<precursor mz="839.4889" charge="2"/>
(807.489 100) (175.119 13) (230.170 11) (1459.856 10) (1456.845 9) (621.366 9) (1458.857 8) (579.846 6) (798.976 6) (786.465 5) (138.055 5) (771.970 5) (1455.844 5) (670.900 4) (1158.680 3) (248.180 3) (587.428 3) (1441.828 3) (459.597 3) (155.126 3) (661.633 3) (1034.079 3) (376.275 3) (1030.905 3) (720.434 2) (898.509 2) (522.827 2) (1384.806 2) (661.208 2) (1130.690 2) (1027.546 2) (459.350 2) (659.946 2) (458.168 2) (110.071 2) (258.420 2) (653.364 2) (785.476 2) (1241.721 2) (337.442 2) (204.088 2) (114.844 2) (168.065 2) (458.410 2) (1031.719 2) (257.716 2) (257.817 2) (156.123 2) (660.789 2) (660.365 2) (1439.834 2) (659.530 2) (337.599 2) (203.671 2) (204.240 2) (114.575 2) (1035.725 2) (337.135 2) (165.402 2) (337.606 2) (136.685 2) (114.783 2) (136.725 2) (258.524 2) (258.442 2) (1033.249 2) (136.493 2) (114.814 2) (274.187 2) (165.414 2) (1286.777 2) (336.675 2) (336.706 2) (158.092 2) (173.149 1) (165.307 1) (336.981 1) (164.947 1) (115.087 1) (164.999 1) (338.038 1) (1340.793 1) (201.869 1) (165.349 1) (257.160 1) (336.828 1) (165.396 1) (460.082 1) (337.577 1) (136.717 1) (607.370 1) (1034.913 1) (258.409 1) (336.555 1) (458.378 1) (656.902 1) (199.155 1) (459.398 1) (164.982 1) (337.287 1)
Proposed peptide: (tmt)-K(tmt)ENTLNM(ox)VVR
Certainty: good
Modified residues: a TMT 6/10/11-plex tag on the N-terminus, a TMT 6/10/11-plex tag on K1 and oxidation on M7; Chemical formula: C66[13C]8H130N18[15N]2O21S; Mass error: -1.0 ppm; Backbone bonds with an ion: 6 of 9; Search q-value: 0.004; Organism: Mus musculus; Neutral mass: 1676.963 Da
Interpreted peaks:
  175.119 y1
  274.187 y2
  587.428 b1
  522.827 b5²⁺
  1158.680 b6
  579.846 b6²⁺
  653.364 b7²⁺
  158.092 y1-NH3
  257.160 y2-NH3
  898.509 y8-CH4SO
  1027.546 y9-CH4SO
  1241.721 b7-CH4SO
  1340.793 b8-CH4SO
  1130.690 a6
  807.489 precursor-CH4SO²⁺
  230.170 intact tag

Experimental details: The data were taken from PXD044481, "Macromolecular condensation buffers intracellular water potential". Origin (species): Mus musculus. Conditions of this sample: material: primary lung fibroblasts; tmt channels: control, hypoosmotic, hyperosmotic, low temperature, high temperature (duplicates) mixed in one run. Digestion of the proteins employed trypsin. Instrument and fragmentation method: Q Exactive, HCD.